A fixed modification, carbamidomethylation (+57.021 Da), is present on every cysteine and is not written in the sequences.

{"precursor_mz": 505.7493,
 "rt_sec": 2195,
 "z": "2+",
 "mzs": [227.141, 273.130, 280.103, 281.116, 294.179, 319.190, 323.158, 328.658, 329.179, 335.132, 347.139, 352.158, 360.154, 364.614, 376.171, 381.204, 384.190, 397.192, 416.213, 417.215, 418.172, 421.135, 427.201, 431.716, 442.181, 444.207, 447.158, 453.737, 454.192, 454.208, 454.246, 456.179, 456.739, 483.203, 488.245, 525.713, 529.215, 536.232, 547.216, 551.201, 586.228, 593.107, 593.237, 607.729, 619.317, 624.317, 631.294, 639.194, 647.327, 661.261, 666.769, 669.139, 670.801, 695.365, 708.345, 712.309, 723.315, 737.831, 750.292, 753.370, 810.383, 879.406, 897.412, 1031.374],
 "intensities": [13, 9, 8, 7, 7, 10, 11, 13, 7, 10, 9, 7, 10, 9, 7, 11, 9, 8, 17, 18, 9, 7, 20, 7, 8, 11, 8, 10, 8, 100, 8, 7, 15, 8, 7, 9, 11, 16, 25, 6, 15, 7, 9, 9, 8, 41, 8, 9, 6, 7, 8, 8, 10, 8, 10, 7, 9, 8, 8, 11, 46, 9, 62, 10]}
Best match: LSGEGLCFK
Confidence: 99%
Modified residues: only the fixed ones; Chemical formula: C44H71N11O14S; Monoisotopic mass: 1009.4903 Da; Error: -6.1 ppm; Cleavages seen: 7 of 8; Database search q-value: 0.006; Precursor neutral mass: 1009.484 Da; Residues the ladder does not order: F8-K9
Assignments: 294.18 (y2); 454.21 (y3); 624.32 (y5); 753.37 (y6); 810.38 (y7); 897.41 (y8); 444.21 (b5); 879.41 (y8-H2O); 416.21 (a5)

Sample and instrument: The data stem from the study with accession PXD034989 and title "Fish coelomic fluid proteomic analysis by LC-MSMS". Proteins were proteolysed with trypsin. Acquired on timsTOF Pro.